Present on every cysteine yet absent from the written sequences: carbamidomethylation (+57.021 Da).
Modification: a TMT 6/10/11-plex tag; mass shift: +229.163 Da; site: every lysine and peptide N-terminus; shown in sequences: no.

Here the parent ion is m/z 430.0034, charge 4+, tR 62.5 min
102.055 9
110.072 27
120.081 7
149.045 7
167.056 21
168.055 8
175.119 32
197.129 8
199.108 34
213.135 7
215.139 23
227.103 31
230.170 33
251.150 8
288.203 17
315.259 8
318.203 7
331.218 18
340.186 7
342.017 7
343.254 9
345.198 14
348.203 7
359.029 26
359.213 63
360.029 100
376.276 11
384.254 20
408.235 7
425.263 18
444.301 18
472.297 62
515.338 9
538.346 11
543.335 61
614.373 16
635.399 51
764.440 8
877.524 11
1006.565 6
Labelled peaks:
b_1: 359.213
b_2: 472.297
b_3: 543.335
y_5: 635.399
PE-CO internal: 199.108
whole tag: 230.170
y_1: 175.119
PE internal: 227.103
imm H: 110.072
a_2: 444.301
y_3: 425.263
a_1: 331.218
y_2: 288.203
b_4: 614.373
y_4: 538.346
y_7: 877.524
a_3: 515.338
imm E: 102.055
y_6: 764.440
LH internal: 251.150
y_5++: 318.203
y_3-NH3: 408.235
PEL internal: 340.186
PLH internal: 348.203
y_3++: 213.135
y_8: 1006.565
Peptide matches: {"EIAAPELEPLHLR": 0.99}
Elemental formula: C75[13C]4H130N19[15N]O22; Mass error: +4.2 ppm; Matched intensity: 68%; Bonds covered: 12 of 12; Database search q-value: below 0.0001; Source protein: Titin (Ttn, A2ASS6); Order not fixed by the main ion series: none

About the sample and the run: The origin of the sample is Mus musculus. Digestion: trypsin. Recorded on Q Exactive HF.